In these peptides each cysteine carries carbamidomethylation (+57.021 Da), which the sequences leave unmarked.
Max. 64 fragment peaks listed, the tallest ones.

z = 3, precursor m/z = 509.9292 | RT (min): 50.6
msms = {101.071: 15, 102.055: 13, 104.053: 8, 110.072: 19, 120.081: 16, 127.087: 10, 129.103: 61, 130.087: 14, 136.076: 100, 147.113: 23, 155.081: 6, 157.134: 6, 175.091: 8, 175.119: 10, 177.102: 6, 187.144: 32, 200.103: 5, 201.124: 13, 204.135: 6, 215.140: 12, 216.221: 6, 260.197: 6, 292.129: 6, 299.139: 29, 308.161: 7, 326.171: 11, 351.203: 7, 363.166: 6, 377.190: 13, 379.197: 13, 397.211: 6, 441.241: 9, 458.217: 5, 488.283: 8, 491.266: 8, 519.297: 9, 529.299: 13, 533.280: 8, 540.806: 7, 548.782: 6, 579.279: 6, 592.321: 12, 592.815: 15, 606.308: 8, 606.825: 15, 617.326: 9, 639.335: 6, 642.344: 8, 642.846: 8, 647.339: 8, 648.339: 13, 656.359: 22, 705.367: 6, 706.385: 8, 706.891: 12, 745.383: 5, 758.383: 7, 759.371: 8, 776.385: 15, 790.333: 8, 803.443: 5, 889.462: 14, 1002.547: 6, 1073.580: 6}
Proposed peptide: YYQAILEENKEK
Confidence in the match: 0.99
Mods: none
Molecular formula: C69H106N16O23
Calculated monoisotopic mass: 1526.7617 Da
Precursor mass error: +2.7 ppm
Explained intensity: 42%
Order not fixed by the main ion series: Y1-Q3, E8-E11
Annotation: 147.113 is y1 | 647.339 is y5 | 776.385 is y6 | 889.462 is y7 | 1002.547 is y8 | 1073.580 is y9 | 129.103 is y1-H2O | 130.087 is y1-NH3 | 592.321 is y10-H2O^2 | 592.815 is y10-NH3^2 | 299.139 is a2 | 363.166 is internal-YQA | 101.071 is imm Q | 102.055 is imm E | 136.076 is imm Y

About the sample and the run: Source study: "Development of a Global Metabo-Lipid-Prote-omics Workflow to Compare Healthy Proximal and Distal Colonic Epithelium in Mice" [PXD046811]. The sample was prepared from Mus musculus. Experimental condition: genotype: wild type; health: healthy. Proteins were cut into peptides with trypsin. The instrument was Q Exactive HF-X, and the fragmentation method was HCD.